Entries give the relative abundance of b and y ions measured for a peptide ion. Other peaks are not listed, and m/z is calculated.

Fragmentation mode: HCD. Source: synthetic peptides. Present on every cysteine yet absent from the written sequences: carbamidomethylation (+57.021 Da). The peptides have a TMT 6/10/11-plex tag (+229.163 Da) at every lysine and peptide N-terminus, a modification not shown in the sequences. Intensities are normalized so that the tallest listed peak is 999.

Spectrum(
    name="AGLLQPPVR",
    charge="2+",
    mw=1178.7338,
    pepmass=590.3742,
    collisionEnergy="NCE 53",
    mzs=[175.119, 274.187, 301.207, 355.221, 358.229, 371.240, 468.293, 471.313, 584.397, 596.352, 709.436, 712.456, 879.541],
    intensities=[390, 20, 180, 60, 599, 70, 220, 999, 300, 20, 10, 80, 10],
    assignment=["y(1)", "y(2)", "b(1)", "y(6)++", "b(2)", "y(3)", "y(4)", "b(3)", "b(4)", "y(5)", "y(6)", "b(5)", "y(8)"]
)

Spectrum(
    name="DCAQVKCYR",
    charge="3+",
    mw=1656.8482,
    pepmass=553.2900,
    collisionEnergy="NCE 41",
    mzs=[175.119, 338.182, 345.197, 498.213, 505.228, 541.803, 576.265, 580.829, 657.336, 660.844, 704.323, 803.392, 855.471, 954.539, 1153.635],
    intensities=[759, 100, 490, 240, 629, 120, 629, 450, 999, 250, 889, 410, 110, 150, 140],
    assignment=["y(1)", "y(2)", "b(1)", "y(3)", "b(2)", "y(6)++", "b(3)", "b(6)++", "y(8)++", "b(7)++", "b(4)", "b(5)", "y(4)", "y(5)", "y(7)"]
)

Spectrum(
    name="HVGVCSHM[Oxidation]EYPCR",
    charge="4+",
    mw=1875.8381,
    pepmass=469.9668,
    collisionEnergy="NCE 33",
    mzs=[175.119, 184.118, 216.605, 233.652, 262.163, 298.136, 311.697, 335.150, 336.175, 367.229, 385.186, 391.713, 428.201, 432.202, 435.229, 436.175, 466.298, 482.555, 503.758, 504.705, 523.319, 548.221, 577.276, 595.266, 622.387, 628.236, 641.797, 677.771, 706.281, 723.329, 724.308, 755.815, 782.418, 869.450, 871.344, 1095.435],
    intensities=[110, 150, 70, 70, 230, 20, 70, 50, 130, 999, 100, 50, 130, 679, 20, 20, 80, 20, 140, 60, 200, 40, 40, 220, 60, 150, 80, 40, 180, 20, 200, 10, 20, 30, 40, 10],
    assignment=["y(1)", "b(1)++", "y(3)++", "b(2)++", "b(3)++", "y(4)++", "b(4)++", "y(2)", "b(7)+++", "b(1)", "b(8)+++", "b(5)++", "b(9)+++", "y(3)", "b(6)++", "y(6)++", "b(2)", "b(10)+++", "b(7)++", "y(7)++", "b(3)", "y(8)++", "b(8)++", "y(4)", "b(4)", "y(9)++", "b(9)++", "y(10)++", "y(11)++", "b(10)++", "y(5)", "y(12)++", "b(5)", "b(6)", "y(6)", "y(8)"]
)

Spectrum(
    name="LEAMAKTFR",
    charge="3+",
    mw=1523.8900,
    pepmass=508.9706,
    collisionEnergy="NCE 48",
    mzs=[175.119, 322.187, 343.254, 423.235, 426.269, 472.297, 527.307, 543.334, 551.838, 591.829, 674.374, 745.412, 851.530, 982.571, 1053.608],
    intensities=[999, 200, 450, 130, 40, 889, 70, 809, 200, 90, 390, 170, 60, 40, 50],
    assignment=["y(1)", "y(2)", "b(1)", "y(3)", "y(5)++", "b(2)", "y(7)++", "b(3)", "b(6)++", "y(8)++", "b(4)", "b(5)", "y(5)", "y(6)", "y(7)"]
)

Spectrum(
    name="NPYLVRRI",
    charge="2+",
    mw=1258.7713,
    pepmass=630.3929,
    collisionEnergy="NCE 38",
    mzs=[288.203, 344.213, 441.266, 458.790, 486.795, 564.846, 604.329, 717.413, 816.482, 916.573, 972.583],
    intensities=[263, 999, 53, 140, 158, 876, 228, 350, 245, 350, 245],
    assignment=["y(2)", "b(1)", "b(2)", "y(7)++", "b(6)++", "b(7)++", "b(3)", "b(4)", "b(5)", "y(7)", "b(6)"]
)

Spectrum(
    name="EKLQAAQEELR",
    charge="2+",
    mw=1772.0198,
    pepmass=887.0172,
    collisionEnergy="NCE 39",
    mzs=[175.119, 288.203, 359.213, 417.246, 514.829, 546.288, 550.347, 614.377, 674.347, 678.898, 707.914, 716.471, 743.419, 745.384, 799.961, 816.421, 829.555, 944.480, 957.613, 1028.651, 1057.564, 1099.688, 1227.746, 1356.789, 1414.822, 1485.831],
    intensities=[899, 999, 270, 290, 310, 130, 370, 549, 90, 569, 340, 370, 689, 150, 200, 190, 230, 190, 300, 170, 220, 150, 70, 70, 100, 130],
    assignment=["y(1)", "y(2)", "b(1)", "y(3)", "b(5)++", "y(4)", "b(6)++", "b(7)++", "y(5)", "b(8)++", "y(10)++", "b(2)", "b(9)++", "y(6)", "b(10)++", "y(7)", "b(3)", "y(8)", "b(4)", "b(5)", "y(9)", "b(6)", "b(7)", "b(8)", "y(10)", "b(9)"]
)

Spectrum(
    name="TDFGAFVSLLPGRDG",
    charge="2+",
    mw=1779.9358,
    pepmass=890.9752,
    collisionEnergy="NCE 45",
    mzs=[191.066, 331.218, 347.167, 404.189, 446.245, 501.242, 593.313, 614.326, 650.335, 721.372, 727.410, 814.442, 868.440, 913.510, 967.509, 1054.541, 1060.579, 1131.616, 1188.637, 1335.706, 1450.733],
    intensities=[40, 210, 60, 20, 999, 509, 150, 110, 460, 879, 60, 70, 500, 40, 140, 110, 30, 30, 60, 110, 20],
    assignment=["y(2)", "b(1)", "y(3)", "y(4)", "b(2)", "y(5)", "b(3)", "y(6)", "b(4)", "b(5)", "y(7)", "y(8)", "b(6)", "y(9)", "b(7)", "b(8)", "y(10)", "y(11)", "y(12)", "y(13)", "y(14)"]
)

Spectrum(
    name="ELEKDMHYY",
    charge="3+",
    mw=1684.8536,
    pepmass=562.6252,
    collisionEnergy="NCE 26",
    mzs=[182.081, 345.145, 359.213, 472.297, 479.802, 482.203, 537.316, 543.268, 601.339, 602.836, 613.244, 671.365, 752.897],
    intensities=[30, 370, 20, 10, 30, 60, 989, 10, 10, 999, 120, 889, 10],
    assignment=["y(1)", "y(2)", "b(1)", "b(2)", "b(4)++", "y(3)", "b(5)++", "y(6)++", "b(3)", "b(6)++", "y(4)", "b(7)++", "b(8)++"]
)

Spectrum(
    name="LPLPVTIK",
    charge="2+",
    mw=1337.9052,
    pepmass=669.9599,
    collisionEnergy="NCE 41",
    mzs=[343.254, 376.276, 393.768, 440.307, 489.360, 553.391, 590.407, 650.444, 689.476, 749.512, 786.529, 850.560, 899.613, 963.644, 996.665],
    intensities=[999, 579, 60, 200, 280, 250, 589, 10, 100, 50, 789, 40, 70, 10, 330],
    assignment=["b(1)", "y(1)", "y(5)++", "b(2)", "y(2)", "b(3)", "y(3)", "b(4)", "y(4)", "b(5)", "y(5)", "b(6)", "y(6)", "b(7)", "y(7)"]
)

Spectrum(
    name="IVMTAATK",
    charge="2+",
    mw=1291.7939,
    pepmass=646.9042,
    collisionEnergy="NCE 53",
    mzs=[343.254, 376.276, 442.323, 477.323, 548.361, 573.363, 619.398, 674.411, 720.445, 745.448, 851.486],
    intensities=[999, 220, 420, 110, 60, 160, 40, 70, 20, 30, 10],
    assignment=["b(1)", "y(1)", "b(2)", "y(2)", "y(3)", "b(3)", "y(4)", "b(4)", "y(5)", "b(5)", "y(6)"]
)

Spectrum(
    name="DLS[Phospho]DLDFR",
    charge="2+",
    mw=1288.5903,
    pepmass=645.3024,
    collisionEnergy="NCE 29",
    mzs=[175.119, 322.187, 345.197, 437.214, 458.281, 550.298, 665.325, 740.307, 968.418],
    intensities=[70, 999, 60, 20, 20, 110, 50, 50, 170],
    assignment=["y(1)", "y(2)", "b(1)", "y(3)", "b(2)", "y(4)", "y(5)", "b(4)", "b(6)"]
)

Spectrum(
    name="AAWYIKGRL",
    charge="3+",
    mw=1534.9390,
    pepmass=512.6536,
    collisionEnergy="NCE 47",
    mzs=[132.102, 288.203, 301.207, 345.224, 351.745, 372.244, 408.287, 558.324, 582.858, 596.368, 618.377, 702.482, 721.387, 815.566, 834.471, 978.630, 1164.709, 1235.746],
    intensities=[30, 40, 529, 80, 30, 999, 20, 689, 40, 40, 40, 80, 320, 30, 70, 50, 20, 10],
    assignment=["y(1)", "y(2)", "b(1)", "y(3)", "y(4)++", "b(2)", "y(5)++", "b(3)", "y(7)++", "b(6)++", "y(8)++", "y(4)", "b(4)", "y(5)", "b(5)", "y(6)", "y(7)", "y(8)"]
)

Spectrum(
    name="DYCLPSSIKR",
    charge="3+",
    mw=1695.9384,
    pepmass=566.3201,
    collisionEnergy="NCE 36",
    mzs=[175.119, 266.692, 323.234, 345.197, 366.750, 458.793, 508.260, 595.350, 668.291, 676.882, 732.493, 761.921, 781.375, 819.525, 916.578, 965.460, 1029.662, 1052.492, 1165.576, 1189.693],
    intensities=[659, 50, 40, 480, 80, 380, 380, 150, 999, 929, 30, 549, 739, 90, 669, 80, 80, 70, 70, 50],
    assignment=["y(1)", "y(2)++", "y(3)++", "b(1)", "y(4)++", "y(6)++", "b(2)", "y(8)++", "b(3)", "y(9)++", "y(4)", "b(9)++", "b(4)", "y(5)", "y(6)", "b(6)", "y(7)", "b(7)", "b(8)", "y(8)"]
)

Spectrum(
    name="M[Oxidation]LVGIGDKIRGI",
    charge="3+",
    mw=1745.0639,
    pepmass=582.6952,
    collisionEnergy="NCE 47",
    mzs=[132.102, 189.123, 345.224, 377.206, 408.287, 458.309, 465.800, 490.290, 494.311, 550.853, 579.364, 589.358, 628.898, 646.380, 685.440, 701.431, 759.464, 815.566, 930.593, 987.615, 1100.699, 1157.720, 1256.789],
    intensities=[100, 120, 260, 340, 999, 140, 60, 160, 130, 60, 190, 60, 290, 90, 190, 30, 20, 120, 20, 200, 70, 260, 110],
    assignment=["y(1)", "y(2)", "y(3)", "b(1)", "y(5)++", "y(4)", "y(6)++", "b(2)", "y(7)++", "y(8)++", "y(9)++", "b(3)", "y(10)++", "b(4)", "y(11)++", "b(9)++", "b(5)", "y(5)", "y(6)", "y(7)", "y(8)", "y(9)", "y(10)"]
)